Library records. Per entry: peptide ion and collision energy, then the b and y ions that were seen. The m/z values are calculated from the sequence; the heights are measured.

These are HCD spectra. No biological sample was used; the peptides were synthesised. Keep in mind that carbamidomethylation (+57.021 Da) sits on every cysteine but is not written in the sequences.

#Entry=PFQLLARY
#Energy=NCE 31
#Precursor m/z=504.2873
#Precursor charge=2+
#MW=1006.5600
	245.128: 37 [b2]
	373.187: 30 [b3]
	409.219: 11 [y3]
	413.750: 7 [b7^2+]
	522.303: 31 [y4]
	635.388: 52 [y5]
	763.446: 100 [y6]
	910.515: 76 [y7]
$$$$

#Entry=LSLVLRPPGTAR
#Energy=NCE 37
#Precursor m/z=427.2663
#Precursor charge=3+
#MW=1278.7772
	175.119: 40 [y1]
	201.123: 41 [b2]
	246.156: 3 [y2]
	251.143: 3 [y5^2+]
	299.669: 21 [y6^2+]
	314.207: 2 [b3]
	377.720: 7 [y7^2+]
	404.225: 4 [y4]
	413.276: 2 [b4]
	434.262: 39 [y8^2+]
	483.796: 57 [y9^2+]
	501.278: 17 [y5]
	540.338: 53 [y10^2+]
	583.854: 83 [y11^2+]
	598.331: 100 [y6]
$$$$

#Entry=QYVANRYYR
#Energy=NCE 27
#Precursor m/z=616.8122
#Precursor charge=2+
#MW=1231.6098
	175.119: 100 [y1]
	292.129: 41 [b2]
	338.182: 8 [y2]
	391.198: 22 [b3]
	421.717: 10 [y6^2+]
	471.251: 19 [y7^2+]
	501.246: 27 [y3]
	552.783: 16 [y8^2+]
	732.379: 16 [b6]
	941.495: 10 [y7]
	1058.505: 66 [b8]
	1104.558: 10 [y8]
$$$$

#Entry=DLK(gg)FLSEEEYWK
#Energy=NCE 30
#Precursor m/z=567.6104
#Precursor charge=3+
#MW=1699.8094
	147.113: 23 [y1]
	229.118: 28 [b2]
	236.132: 3 [b3^2+]
	333.192: 33 [y2]
	471.256: 32 [b3]
	485.711: 4 [y7^2+]
	496.255: 26 [y3]
	618.325: 39 [b4]
	625.298: 33 [y4]
	731.409: 17 [b5]
	736.856: 52 [y10^2+]
	754.341: 64 [y5]
	793.398: 7 [y11^2+]
	818.441: 5 [b6]
	883.383: 42 [y6]
	970.415: 100 [y7]
	1083.499: 22 [y8]
	1230.568: 4 [y9]
$$$$

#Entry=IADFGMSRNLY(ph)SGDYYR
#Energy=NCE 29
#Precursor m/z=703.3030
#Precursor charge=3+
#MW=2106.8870
	175.119: 4 [y1]
	185.128: 25 [b2]
	300.155: 22 [b3]
	338.182: 1 [y2]
	501.246: 13 [y3]
	504.245: 1 [b5]
	558.724: 1 [y8^2+]
	616.273: 2 [y4]
	673.294: 4 [y5]
	674.791: 1 [b11^2+]
	693.796: 2 [y10^2+]
	737.312: 13 [y11^2+]
	760.326: 9 [y6]
	802.832: 12 [y12^2+]
	831.343: 56 [y13^2+]
	904.877: 50 [y14^2+]
	962.390: 100 [y15^2+]
	967.395: 1 [b16^2+]
	992.462: 1 [b9]
	997.909: 66 [y16^2+]
	1003.356: 7 [y7]
	1230.483: 2 [y9]
$$$$

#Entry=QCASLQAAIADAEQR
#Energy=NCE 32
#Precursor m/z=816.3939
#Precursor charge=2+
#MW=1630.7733
	175.119: 14 [y1]
	289.096: 28 [b2]
	303.178: 27 [y2]
	360.134: 17 [b3]
	432.220: 6 [y3]
	447.166: 10 [b4]
	503.257: 60 [y4]
	560.250: 6 [b5]
	618.284: 24 [y5]
	689.321: 63 [y6]
	759.345: 2 [b7]
	802.405: 45 [y7]
	830.383: 1 [b8]
	873.442: 76 [y8]
	944.480: 100 [y9]
	1072.538: 76 [y10]
	1185.622: 29 [y11]
	1272.654: 36 [y12]
	1343.691: 40 [y13]
	1503.722: 3 [y14]
$$$$

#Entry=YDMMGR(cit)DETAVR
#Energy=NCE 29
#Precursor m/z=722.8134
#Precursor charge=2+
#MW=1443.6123
	175.119: 16 [y1]
	274.187: 7 [y2]
	279.098: 80 [b2]
	345.224: 10 [y3]
	410.138: 77 [b3]
	446.272: 17 [y4]
	518.248: 7 [y9^2+]
	541.179: 5 [b4]
	583.768: 12 [y10^2+]
	598.200: 4 [b5]
	690.342: 75 [y6]
	847.427: 13 [y7]
	904.448: 100 [y8]
	1035.489: 44 [y9]
	1166.529: 15 [y10]
	1281.556: 7 [y11]
$$$$